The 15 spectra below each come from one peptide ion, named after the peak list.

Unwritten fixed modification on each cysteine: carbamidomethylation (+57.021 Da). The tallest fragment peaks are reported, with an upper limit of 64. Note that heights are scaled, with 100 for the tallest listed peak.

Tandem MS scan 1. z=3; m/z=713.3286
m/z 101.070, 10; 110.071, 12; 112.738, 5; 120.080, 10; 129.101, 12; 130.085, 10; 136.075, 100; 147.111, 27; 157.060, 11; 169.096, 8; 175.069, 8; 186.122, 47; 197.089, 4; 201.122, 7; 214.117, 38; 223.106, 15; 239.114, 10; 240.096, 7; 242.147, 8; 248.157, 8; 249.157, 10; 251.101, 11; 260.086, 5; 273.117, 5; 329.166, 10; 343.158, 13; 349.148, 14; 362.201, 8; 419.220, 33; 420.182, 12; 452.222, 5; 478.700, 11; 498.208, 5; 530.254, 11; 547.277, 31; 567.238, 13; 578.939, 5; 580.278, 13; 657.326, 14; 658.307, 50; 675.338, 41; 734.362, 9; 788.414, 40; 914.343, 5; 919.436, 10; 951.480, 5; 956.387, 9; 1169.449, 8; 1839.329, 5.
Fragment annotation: 147.111 -> y1, 248.157 -> y2, 362.201 -> y3, 419.220 -> y4, 547.277 -> y5, 675.338 -> y6, 214.117 -> b2, 452.222 -> b4, 580.278 -> b5, 129.101 -> y1-H2O, 130.085 -> y1-NH3, 530.254 -> y5-NH3, 657.326 -> y6-H2O, 658.307 -> y6-NH3, 329.166 -> y6-H2O++, 197.089 -> b2-NH3, 186.122 -> a2, 157.060 -> SS-H2O internal, 175.069 -> SS internal, 223.106 -> SY-CO internal, 251.101 -> SY internal, 260.086 -> SDG internal, 273.117 -> GNT internal, 101.070 -> imm(Q), 110.071 -> imm(H), 136.075 -> imm(Y)
Peptide: VNTHQTSSDGSSYVQQGNTK
Reliability: 0.90
Mods: none | Elemental formula: C86H136N28O36 | Share of listed intensity explained: 70% | From protein: Ribosomal RNA-processing protein 41 (DASC09_052460, A0AAV5QTP6) | Position in protein: 29-48

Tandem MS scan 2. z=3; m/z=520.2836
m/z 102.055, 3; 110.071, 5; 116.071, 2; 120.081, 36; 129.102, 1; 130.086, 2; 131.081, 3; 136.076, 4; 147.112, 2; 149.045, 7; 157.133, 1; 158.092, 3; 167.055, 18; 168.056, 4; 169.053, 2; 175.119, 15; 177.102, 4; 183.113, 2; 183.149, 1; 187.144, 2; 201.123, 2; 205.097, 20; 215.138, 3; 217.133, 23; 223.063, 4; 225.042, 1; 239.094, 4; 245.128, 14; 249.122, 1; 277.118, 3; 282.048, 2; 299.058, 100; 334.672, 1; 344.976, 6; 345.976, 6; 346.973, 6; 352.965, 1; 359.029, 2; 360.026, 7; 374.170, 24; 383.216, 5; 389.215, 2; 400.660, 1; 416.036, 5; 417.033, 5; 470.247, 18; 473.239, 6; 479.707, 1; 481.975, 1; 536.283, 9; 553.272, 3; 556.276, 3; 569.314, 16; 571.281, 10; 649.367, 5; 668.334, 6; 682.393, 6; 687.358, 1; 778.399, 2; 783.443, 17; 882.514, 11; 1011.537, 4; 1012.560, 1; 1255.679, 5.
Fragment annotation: 175.119 -> y1, 383.216 -> y3, 470.247 -> y4, 569.314 -> y5, 682.393 -> y6, 783.443 -> y7, 882.514 -> y8, 1255.679 -> y11, 205.097 -> b2, 158.092 -> y1-NH3, 177.102 -> a2, 374.170 -> PFE internal, 473.239 -> VPFE internal, 102.055 -> imm(E), 110.071 -> imm(H), 120.081 -> imm(F)
Peptide: FGVPFEVTIVSAHR
Reliability: 0.99
Mods: none | Elemental formula: C73H111N19O19 | Share of listed intensity explained: 39% | From protein: Phosphoribosylaminoimidazole carboxylase (DASC09_013710, A0AAV5QH96) | Position in protein: 428-441

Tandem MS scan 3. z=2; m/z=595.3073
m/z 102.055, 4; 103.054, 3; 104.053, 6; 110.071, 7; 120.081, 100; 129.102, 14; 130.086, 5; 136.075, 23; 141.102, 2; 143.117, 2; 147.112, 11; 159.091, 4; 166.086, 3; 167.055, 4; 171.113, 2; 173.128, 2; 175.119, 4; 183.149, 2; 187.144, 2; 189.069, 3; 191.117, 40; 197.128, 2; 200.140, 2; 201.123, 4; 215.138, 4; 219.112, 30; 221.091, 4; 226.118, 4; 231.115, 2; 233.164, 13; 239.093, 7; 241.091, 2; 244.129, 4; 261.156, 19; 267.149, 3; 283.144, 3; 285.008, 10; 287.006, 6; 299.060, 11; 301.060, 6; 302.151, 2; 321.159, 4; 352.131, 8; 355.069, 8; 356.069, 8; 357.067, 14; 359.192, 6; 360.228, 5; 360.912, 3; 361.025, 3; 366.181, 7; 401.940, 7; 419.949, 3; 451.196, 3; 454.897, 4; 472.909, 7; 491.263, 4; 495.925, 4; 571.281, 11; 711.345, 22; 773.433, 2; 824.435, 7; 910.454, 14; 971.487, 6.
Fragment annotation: 147.112 -> y1, 261.156 -> y2, 360.228 -> y3, 491.263 -> y4, 711.345 -> y6, 824.435 -> y7, 971.487 -> y8, 219.112 -> b2, 366.181 -> b3, 129.102 -> y1-H2O, 130.086 -> y1-NH3, 244.129 -> y2-NH3, 191.117 -> a2, 143.117 -> LG-CO internal, 171.113 -> LG internal, 221.091 -> GY internal, 231.115 -> MV internal, 352.131 -> GYM internal, 451.196 -> GYMV internal, 104.053 -> imm(M), 120.081 -> imm(F), 136.075 -> imm(Y)
Peptide: AFFLGYMVNK
Reliability: 0.99
Mods: none | Elemental formula: C58H84N12O13S | Share of listed intensity explained: 60%

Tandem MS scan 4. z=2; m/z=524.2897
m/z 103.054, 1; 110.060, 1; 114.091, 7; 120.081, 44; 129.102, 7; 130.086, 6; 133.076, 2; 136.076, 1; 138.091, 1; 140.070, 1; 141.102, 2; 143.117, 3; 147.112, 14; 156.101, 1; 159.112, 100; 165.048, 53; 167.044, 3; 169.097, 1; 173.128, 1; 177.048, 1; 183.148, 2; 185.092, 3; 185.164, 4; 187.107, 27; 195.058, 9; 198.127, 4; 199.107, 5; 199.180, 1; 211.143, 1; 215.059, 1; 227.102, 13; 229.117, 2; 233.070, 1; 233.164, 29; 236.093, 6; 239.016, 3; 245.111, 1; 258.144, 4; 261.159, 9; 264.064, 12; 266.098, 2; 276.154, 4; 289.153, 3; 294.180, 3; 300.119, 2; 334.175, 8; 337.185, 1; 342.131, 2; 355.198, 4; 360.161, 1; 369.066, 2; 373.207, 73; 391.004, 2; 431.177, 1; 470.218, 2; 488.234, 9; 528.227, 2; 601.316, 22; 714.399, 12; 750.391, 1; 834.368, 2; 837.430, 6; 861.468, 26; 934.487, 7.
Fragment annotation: 147.112 -> y1, 294.180 -> y2, 837.430 -> y7, 934.487 -> y8, 211.143 -> b2, 129.102 -> y1-H2O, 130.086 -> y1-NH3, 183.148 -> a2, 120.081 -> imm(F)
Peptide: LPSDVEIFK
Reliability: 0.90
Mods: none | Elemental formula: C49H78N10O15 | Share of listed intensity explained: 15% | From protein: Translation initiation factor eIF5 (DASC09_029790, A0AAV5QMI5) | Position in protein: 252-260

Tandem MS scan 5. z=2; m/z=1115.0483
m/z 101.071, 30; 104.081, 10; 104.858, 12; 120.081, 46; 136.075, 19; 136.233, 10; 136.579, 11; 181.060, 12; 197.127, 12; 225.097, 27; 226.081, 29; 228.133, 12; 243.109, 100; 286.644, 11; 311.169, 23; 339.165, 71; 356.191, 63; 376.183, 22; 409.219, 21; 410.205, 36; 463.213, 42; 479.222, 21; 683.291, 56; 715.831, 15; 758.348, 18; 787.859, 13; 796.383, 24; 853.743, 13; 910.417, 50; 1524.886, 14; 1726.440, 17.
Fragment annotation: 376.183 -> y3, 463.213 -> y4, 683.291 -> y6, 796.383 -> y7, 910.417 -> y8, 243.109 -> b2, 356.191 -> b3, 225.097 -> b2-H2O, 226.081 -> b2-NH3, 339.165 -> b3-NH3, 409.219 -> b4-H2O, 410.205 -> b4-NH3, 758.348 -> b7-NH3, 101.071 -> a1, 228.133 -> NL internal, 120.081 -> imm(F), 136.075 -> imm(Y)
Peptide: QNLASNFVNAFINLGYSNDK
Reliability: 0.90
Mods: none | Elemental formula: C99H149N27O32 | Share of listed intensity explained: 77% | From protein: 26S proteasome regulatory subunit RPN1 (DASC09_015400, A0AAV5QI99) | Position in protein: 351-370

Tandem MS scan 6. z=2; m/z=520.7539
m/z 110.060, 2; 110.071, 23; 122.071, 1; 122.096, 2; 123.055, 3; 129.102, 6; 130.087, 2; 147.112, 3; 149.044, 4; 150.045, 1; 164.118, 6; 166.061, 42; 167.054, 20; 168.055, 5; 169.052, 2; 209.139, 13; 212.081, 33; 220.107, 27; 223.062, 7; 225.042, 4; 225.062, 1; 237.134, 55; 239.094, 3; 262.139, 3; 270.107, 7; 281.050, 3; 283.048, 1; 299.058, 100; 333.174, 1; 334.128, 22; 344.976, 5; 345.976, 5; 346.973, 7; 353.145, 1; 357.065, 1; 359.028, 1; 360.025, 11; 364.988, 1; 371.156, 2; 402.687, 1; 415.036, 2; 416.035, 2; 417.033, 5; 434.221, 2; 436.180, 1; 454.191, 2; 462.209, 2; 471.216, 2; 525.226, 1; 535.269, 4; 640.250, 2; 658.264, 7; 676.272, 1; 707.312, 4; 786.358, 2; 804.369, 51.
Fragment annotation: 147.112 -> y1, 262.139 -> y2, 333.174 -> y3, 434.221 -> y4, 535.269 -> y5, 707.312 -> y7, 804.369 -> y8, 402.687 -> y8++, 471.216 -> y9++, 237.134 -> b2, 129.102 -> y1-H2O, 130.087 -> y1-NH3, 786.358 -> y8-H2O, 462.209 -> y9-H2O++, 209.139 -> a2, 270.107 -> PGD internal, 371.156 -> PGDT internal, 110.071 -> imm(H)
Peptide: VHPGDTTADK
Reliability: 0.99
Mods: none | Elemental formula: C43H69N13O17 | Share of listed intensity explained: 35% | From protein: Uncharacterized protein (DASC09_042660, A0AAV5QQE0) | Position in protein: 164-173

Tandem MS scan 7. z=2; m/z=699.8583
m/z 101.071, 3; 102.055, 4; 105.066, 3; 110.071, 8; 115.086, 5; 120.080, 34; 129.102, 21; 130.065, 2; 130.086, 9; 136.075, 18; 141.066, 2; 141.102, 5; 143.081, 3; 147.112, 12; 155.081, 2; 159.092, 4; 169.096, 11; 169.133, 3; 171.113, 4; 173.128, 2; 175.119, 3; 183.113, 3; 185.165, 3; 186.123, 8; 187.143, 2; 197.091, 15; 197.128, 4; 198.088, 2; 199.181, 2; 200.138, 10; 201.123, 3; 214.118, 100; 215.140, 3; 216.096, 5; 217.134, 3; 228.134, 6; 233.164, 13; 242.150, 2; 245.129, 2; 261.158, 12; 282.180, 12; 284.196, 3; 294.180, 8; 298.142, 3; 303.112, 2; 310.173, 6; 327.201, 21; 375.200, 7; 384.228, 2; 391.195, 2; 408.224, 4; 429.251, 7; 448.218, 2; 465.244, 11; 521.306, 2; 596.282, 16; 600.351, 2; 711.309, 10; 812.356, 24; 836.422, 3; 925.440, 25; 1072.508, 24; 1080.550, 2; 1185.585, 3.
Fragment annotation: 147.112 -> y1, 294.180 -> y2, 408.224 -> y3, 465.244 -> y4, 596.282 -> y5, 711.309 -> y6, 812.356 -> y7, 925.440 -> y8, 1072.508 -> y9, 1185.585 -> y10, 214.118 -> b2, 327.201 -> b3, 129.102 -> y1-H2O, 130.086 -> y1-NH3, 391.195 -> y3-NH3, 448.218 -> y4-NH3, 197.091 -> b2-NH3, 310.173 -> b3-NH3, 186.123 -> a2, 187.143 -> LT-CO internal, 197.128 -> LT-H2O internal, 200.138 -> NI-CO internal, 215.140 -> LT internal, 228.134 -> NI internal, 233.164 -> IF-CO internal, 261.158 -> IF internal, 303.112 -> MGN internal, 375.200 -> NIF internal, 120.080 -> imm(F)
Peptide: VNIFLTDMGNFK
Reliability: 0.99
Mods: none | Elemental formula: C64H99N15O18S | Share of listed intensity explained: 74% | From protein: Isoleucine biosynthesis protein (DASC09_056470, A0AAV5QW21) | Position in protein: 97-108

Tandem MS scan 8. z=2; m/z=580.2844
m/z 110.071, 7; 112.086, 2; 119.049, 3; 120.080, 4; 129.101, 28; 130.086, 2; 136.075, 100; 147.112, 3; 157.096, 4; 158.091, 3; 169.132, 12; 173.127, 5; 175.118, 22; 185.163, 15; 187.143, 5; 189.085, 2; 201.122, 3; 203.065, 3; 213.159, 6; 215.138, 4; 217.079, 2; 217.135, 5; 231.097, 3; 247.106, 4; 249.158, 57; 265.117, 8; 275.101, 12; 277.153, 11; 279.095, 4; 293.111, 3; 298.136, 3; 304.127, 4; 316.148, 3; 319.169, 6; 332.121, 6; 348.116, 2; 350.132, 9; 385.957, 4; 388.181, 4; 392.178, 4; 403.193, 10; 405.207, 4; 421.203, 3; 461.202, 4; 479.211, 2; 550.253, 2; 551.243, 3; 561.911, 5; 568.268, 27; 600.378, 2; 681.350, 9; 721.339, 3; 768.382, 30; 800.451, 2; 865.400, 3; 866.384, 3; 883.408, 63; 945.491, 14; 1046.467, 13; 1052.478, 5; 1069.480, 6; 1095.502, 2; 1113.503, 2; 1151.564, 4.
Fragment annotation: 175.118 -> y1, 405.207 -> y3, 568.268 -> y4, 681.350 -> y5, 768.382 -> y6, 883.408 -> y7, 1046.467 -> y8, 277.153 -> b2, 392.178 -> b3, 479.211 -> b4, 158.091 -> y1-NH3, 388.181 -> y3-NH3, 550.253 -> y4-H2O, 551.243 -> y4-NH3, 865.400 -> y7-H2O, 866.384 -> y7-NH3, 461.202 -> b4-H2O, 249.158 -> a2, 173.127 -> SI-CO internal, 201.122 -> SI internal, 203.065 -> DS internal, 231.097 -> TE internal, 247.106 -> YT-H2O internal, 265.117 -> YT internal, 279.095 -> YD internal, 298.136 -> DSI-H2O internal, 316.148 -> DSI internal, 112.086 -> imm(R-NH3), 136.075 -> imm(Y)
Peptide: LYDSIYTER
Reliability: 0.99
Mods: none | Elemental formula: C52H78N12O18 | Share of listed intensity explained: 66%

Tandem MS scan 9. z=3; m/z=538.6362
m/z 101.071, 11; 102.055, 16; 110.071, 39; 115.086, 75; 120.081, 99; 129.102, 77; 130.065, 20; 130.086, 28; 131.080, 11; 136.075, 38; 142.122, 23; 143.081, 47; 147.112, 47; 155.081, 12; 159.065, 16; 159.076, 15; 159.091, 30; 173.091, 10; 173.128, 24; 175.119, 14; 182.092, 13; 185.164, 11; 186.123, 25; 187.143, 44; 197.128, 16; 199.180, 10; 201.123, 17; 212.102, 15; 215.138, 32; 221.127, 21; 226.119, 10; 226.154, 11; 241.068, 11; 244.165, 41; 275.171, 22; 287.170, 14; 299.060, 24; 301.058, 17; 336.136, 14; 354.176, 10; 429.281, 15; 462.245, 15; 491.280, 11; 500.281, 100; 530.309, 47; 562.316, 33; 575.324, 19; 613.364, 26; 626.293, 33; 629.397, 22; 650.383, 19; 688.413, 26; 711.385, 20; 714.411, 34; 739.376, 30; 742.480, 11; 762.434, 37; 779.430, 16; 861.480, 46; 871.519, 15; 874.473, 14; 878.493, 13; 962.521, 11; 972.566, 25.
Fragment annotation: 147.112 -> y1, 491.280 -> y5, 562.316 -> y6, 762.434 -> y8, 626.293 -> b5, 739.376 -> b6, 129.102 -> y1-H2O, 130.086 -> y1-NH3, 185.164 -> a2, 711.385 -> a6, 102.055 -> imm(E), 110.071 -> imm(H)
Peptide: VIHEM[Oxidation]LLSIASSGIK
Reliability: 0.90
Mods: oxidation on M5 | Elemental formula: C71H124N18O22S | Share of listed intensity explained: 23% | From protein: Glutamate decarboxylase (DASC09_044590, A0AAV5QQV8) | Position in protein: 537-551

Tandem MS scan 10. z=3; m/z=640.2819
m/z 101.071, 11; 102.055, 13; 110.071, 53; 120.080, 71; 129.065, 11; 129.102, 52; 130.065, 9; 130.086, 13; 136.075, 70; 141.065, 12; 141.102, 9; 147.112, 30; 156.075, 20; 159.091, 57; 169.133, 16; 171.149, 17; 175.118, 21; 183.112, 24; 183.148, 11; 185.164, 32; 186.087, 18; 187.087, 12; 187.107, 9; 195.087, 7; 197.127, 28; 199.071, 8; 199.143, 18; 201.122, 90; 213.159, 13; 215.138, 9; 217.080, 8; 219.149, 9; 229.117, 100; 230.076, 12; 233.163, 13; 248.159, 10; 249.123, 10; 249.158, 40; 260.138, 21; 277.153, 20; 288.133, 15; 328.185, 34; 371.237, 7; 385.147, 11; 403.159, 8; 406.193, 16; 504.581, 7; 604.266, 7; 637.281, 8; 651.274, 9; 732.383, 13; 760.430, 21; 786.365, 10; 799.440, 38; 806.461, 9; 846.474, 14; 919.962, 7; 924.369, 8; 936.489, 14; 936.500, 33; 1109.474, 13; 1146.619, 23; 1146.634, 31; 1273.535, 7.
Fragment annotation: 147.112 -> y1, 248.159 -> y2, 786.365 -> y6, 1109.474 -> y9, 229.117 -> b2, 129.102 -> y1-H2O, 130.086 -> y1-NH3, 201.122 -> a2, 385.147 -> DTW-H2O internal, 403.159 -> DTW internal, 102.055 -> imm(E), 110.071 -> imm(H), 120.080 -> imm(F), 136.075 -> imm(Y), 159.091 -> imm(W)
Peptide: IDTWMYGHEFEDFTK
Reliability: 0.90
Mods: none | Elemental formula: C89H119N19O27S | Share of listed intensity explained: 44% | From protein: GPI ethanolamine phosphate transferase 1 (DASC09_014210, A0AAV5QHK0) | Position in protein: 164-178

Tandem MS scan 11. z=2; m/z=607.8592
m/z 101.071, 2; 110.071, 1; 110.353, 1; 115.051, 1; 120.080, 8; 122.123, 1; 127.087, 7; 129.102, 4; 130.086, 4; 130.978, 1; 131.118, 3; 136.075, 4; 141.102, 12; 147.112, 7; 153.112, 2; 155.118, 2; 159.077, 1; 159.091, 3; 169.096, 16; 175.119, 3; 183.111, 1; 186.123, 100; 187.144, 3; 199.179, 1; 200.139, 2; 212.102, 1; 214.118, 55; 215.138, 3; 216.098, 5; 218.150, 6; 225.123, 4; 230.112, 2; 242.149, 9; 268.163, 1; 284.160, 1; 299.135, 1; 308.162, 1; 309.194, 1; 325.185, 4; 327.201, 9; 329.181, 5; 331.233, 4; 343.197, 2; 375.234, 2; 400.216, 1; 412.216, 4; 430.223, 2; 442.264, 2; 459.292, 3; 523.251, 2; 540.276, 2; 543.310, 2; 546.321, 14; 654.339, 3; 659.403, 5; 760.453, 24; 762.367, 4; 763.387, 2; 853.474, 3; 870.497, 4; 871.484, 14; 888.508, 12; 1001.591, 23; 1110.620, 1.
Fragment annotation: 147.112 -> y1, 218.150 -> y2, 331.233 -> y3, 459.292 -> y4, 546.321 -> y5, 659.403 -> y6, 760.453 -> y7, 888.508 -> y8, 1001.591 -> y9, 214.118 -> b2, 327.201 -> b3, 129.102 -> y1-H2O, 130.086 -> y1-NH3, 200.139 -> y2-H2O, 442.264 -> y4-NH3, 870.497 -> y8-H2O, 871.484 -> y8-NH3, 309.194 -> b3-H2O, 186.123 -> a2, 187.144 -> TL-CO internal, 212.102 -> QT-H2O internal, 215.138 -> TL internal, 216.098 -> SQ internal, 230.112 -> QT internal, 242.149 -> IQ internal, 325.185 -> IQT-H2O internal, 329.181 -> LSQ internal, 343.197 -> IQT internal, 400.216 -> SQLA internal, 101.071 -> imm(Q)
Peptide: NVIQTLSQLAK
Reliability: 0.99
Mods: none | Elemental formula: C53H95N15O17 | Share of listed intensity explained: 76% | From protein: Fimbrin (DASC09_036160, A0AAV5QNU2) | Position in protein: 515-525

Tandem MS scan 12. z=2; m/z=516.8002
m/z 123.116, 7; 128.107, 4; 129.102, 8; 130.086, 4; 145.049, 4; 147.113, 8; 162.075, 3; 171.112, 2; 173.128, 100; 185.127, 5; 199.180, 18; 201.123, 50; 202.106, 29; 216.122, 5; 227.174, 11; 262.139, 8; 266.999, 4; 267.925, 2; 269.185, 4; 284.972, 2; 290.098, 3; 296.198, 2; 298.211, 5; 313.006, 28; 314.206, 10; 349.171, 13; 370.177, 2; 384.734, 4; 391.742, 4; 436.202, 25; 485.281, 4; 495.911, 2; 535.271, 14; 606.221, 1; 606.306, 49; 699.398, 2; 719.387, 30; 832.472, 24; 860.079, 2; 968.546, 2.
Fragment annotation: 147.113 -> y1, 262.139 -> y2, 349.171 -> y3, 436.202 -> y4, 535.271 -> y5, 606.306 -> y6, 719.387 -> y7, 832.472 -> y8, 201.123 -> b2, 314.206 -> b3, 129.102 -> y1-H2O, 130.086 -> y1-NH3, 296.198 -> b3-H2O, 173.128 -> a2, 171.112 -> AV internal, 185.127 -> IA internal, 199.180 -> LI-CO internal, 227.174 -> LI internal, 290.098 -> SSD internal, 298.211 -> IIA internal
Peptide: SLIIAVSSDK
Reliability: 0.99
Mods: none | Elemental formula: C45H81N11O16 | Share of listed intensity explained: 77% | From protein: ATP synthase subunit gamma (DASC09_009520, A0AAV5QFV2) | Position in protein: 88-97

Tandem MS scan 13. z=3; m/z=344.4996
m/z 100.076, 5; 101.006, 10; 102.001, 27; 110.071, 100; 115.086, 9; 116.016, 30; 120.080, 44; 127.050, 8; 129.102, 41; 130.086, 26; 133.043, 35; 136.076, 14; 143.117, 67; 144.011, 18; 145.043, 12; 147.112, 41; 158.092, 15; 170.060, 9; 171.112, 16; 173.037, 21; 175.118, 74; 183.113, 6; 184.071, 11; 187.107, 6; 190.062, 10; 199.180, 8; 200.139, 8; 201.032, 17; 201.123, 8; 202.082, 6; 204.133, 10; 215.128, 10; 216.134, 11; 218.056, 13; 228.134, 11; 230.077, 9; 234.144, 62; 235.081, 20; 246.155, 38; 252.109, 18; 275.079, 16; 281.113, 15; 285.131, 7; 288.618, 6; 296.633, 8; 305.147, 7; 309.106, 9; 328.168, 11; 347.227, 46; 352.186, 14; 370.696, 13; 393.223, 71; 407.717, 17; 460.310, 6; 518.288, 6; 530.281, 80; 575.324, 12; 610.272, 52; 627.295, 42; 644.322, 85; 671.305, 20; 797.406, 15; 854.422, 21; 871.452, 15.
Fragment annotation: 175.118 -> y1, 246.155 -> y2, 393.223 -> y3, 530.281 -> y4, 644.322 -> y5, 407.717 -> y7++, 871.452 -> y8, 218.056 -> b2, 275.079 -> b3, 158.092 -> y1-NH3, 627.295 -> y5-NH3, 370.696 -> y6-NH3++, 797.406 -> y7-NH3, 854.422 -> y8-NH3, 133.043 -> a1, 190.062 -> a2, 143.117 -> GI-CO internal, 171.112 -> GI internal, 200.139 -> IN-CO internal, 228.134 -> IN internal, 252.109 -> NH internal, 285.131 -> HF internal, 110.071 -> imm(H), 120.080 -> imm(F)
Peptide: CGGINHFAR
Reliability: 0.99
Mods: only the fixed ones | Elemental formula: C43H66N16O12S | Share of listed intensity explained: 55% | From protein: mRNA-binding translational activator (DASC09_053340, A0AAV5QU30) | Position in protein: 109-117

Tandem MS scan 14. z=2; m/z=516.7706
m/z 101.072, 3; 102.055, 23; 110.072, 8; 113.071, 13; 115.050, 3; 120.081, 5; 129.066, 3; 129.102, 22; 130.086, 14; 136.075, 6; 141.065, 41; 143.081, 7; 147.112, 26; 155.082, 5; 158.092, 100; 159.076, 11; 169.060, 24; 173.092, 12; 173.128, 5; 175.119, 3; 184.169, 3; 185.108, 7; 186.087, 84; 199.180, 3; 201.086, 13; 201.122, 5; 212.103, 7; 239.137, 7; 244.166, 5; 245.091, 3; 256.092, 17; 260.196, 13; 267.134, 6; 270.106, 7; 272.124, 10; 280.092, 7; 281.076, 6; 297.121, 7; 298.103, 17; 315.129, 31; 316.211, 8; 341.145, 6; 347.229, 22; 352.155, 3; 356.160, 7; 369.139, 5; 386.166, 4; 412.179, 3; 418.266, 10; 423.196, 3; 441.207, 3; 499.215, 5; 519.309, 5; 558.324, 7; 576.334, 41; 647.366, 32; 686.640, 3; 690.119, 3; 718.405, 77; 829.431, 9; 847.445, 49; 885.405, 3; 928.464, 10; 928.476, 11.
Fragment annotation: 147.112 -> y1, 260.196 -> y2, 347.229 -> y3, 418.266 -> y4, 519.309 -> y5, 576.334 -> y6, 647.366 -> y7, 718.405 -> y8, 847.445 -> y9, 186.087 -> b2, 315.129 -> b3, 386.166 -> b4, 129.102 -> y1-H2O, 130.086 -> y1-NH3, 558.324 -> y6-H2O, 829.431 -> y9-H2O, 169.060 -> b2-NH3, 297.121 -> b3-H2O, 298.103 -> b3-NH3, 369.139 -> b4-NH3, 158.092 -> a2, 101.072 -> AG-CO internal, 129.066 -> AG internal, 141.065 -> GT-H2O internal, 143.081 -> AA internal, 155.082 -> TA-H2O internal, 159.076 -> GT internal, 173.092 -> TA internal, 173.128 -> SL-CO internal, 201.086 -> AE internal, 201.122 -> SL internal, 272.124 -> AEA internal, 102.055 -> imm(E)
Peptide: NAEAAGTASLK
Reliability: 0.99
Mods: none | Elemental formula: C42H73N13O17 | Share of listed intensity explained: 80% | From protein: Lsb3 protein (DASC09_010970, A0AAV5QGL8) | Position in protein: 140-150

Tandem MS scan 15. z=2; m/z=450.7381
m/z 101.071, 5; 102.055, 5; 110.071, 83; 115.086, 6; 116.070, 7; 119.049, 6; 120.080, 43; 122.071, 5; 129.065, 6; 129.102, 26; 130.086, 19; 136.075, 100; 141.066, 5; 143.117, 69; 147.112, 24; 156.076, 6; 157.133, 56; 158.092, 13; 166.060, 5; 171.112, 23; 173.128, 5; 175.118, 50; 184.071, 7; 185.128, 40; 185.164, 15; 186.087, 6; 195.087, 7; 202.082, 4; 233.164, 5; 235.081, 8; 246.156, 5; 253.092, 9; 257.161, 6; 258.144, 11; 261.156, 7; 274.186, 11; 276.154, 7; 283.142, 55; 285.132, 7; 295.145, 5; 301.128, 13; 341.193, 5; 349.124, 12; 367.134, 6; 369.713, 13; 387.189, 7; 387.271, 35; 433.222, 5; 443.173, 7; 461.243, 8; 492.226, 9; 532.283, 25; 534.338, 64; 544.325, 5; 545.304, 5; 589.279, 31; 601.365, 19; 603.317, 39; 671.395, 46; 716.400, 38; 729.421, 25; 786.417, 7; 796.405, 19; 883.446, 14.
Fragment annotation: 175.118 -> y1, 274.186 -> y2, 387.271 -> y3, 534.338 -> y4, 671.395 -> y5, 786.417 -> y6, 367.134 -> b3, 158.092 -> y1-NH3, 257.161 -> y2-NH3, 349.124 -> b3-H2O, 202.082 -> a2, 110.071 -> imm(H), 120.080 -> imm(F)
Peptide: NDHFIVR
Reliability: 0.98
Mods: none | Elemental formula: C40H61N13O11 | Share of listed intensity explained: 31% | From protein: AAA family ATPase (DASC09_051780, A0AAV5QSQ0) | Position in protein: 160-166

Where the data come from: Taxonomy: Saccharomycopsis capsularis. The study asks whether the conserved tRNA-Leu(CAG) gene of Saccharomycopsis yeasts causes CUG codons to be read as leucine as well as serine, particularly in meiosis and sporulation genes. This dataset holds shotgun proteomics of sporulating Saccharomycopsis capsularis strain CBS 5064 cultures, searched for CUG-site amino acid identity. Cells scraped from sporulation plates; PreOmics iST lysis, reduction, alkylation, LysC/trypsin digestion, with or without iST fractionation; C18 nanoLC (60 or 180 min) on Q Exactive, data-dependent top-12 HCD. The digestion used trypsin. The instrument in this experiment was Q Exactive. These are deconvoluted peaks, so an ion of higher charge, the precursor included, can appear at its 1+ m/z.